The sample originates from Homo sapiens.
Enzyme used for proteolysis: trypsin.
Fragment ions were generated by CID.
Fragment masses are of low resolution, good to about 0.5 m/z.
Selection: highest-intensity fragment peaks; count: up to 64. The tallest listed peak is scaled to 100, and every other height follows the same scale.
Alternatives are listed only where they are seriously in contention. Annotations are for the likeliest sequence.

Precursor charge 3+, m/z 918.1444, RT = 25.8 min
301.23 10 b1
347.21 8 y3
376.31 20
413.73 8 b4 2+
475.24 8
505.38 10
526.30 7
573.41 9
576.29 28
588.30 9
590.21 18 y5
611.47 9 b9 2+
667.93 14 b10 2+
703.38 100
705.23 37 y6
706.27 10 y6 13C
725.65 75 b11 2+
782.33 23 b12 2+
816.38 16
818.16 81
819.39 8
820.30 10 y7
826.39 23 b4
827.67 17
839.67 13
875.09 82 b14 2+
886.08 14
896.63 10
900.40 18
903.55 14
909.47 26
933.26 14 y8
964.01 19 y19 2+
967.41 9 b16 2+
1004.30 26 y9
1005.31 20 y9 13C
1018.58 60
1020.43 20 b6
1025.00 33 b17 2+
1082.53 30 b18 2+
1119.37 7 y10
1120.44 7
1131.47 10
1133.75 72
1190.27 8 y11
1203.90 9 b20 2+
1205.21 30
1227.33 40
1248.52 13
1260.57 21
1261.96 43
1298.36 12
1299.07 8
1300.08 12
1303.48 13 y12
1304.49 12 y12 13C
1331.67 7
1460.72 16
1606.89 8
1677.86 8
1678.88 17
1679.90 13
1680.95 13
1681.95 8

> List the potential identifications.
* [TMT6plex]-APAK[TMT6plex]PPGSGLDLADALDDQDDGR (confidence 99%)

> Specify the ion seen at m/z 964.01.
mz=964.01; ion=y19 2+; description=the last 19 residues (PPGSGLDLADALDDQDDGR), charge 2+